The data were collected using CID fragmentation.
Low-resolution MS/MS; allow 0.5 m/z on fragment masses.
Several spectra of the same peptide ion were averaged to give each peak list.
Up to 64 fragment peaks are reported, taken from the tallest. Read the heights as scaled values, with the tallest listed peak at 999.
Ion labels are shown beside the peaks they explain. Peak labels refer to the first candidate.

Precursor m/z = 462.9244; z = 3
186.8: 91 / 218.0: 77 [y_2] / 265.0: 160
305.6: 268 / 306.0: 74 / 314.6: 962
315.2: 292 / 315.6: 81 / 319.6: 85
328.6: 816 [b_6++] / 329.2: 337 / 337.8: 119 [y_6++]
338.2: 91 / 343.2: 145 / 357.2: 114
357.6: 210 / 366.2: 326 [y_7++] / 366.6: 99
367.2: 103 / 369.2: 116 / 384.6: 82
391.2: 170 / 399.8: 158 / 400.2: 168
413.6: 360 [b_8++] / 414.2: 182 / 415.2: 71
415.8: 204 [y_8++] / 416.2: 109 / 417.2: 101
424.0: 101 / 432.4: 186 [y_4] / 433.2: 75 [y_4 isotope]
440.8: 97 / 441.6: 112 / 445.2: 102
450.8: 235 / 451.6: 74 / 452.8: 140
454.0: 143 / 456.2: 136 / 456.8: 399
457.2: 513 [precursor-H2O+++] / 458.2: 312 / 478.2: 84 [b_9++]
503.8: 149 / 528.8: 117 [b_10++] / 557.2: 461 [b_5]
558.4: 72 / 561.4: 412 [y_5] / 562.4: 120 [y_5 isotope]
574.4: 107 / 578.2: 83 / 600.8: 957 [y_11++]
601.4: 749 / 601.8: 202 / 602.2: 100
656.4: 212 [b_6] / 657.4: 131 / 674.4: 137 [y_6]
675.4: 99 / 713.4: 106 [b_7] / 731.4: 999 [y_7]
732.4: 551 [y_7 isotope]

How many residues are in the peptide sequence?
It contains 13 residues.

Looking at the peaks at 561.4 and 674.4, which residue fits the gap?
It works out to 113.0, which fits leucine or isoleucine (L/I) (residue mass 113.1).

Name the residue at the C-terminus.
It is lysine (K).

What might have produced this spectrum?
DADRVVGLETIAK (firm, 99%)

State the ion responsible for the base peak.
mz=731.4; ion=y_7; description=the last 7 residues (GLETIAK), charge 1+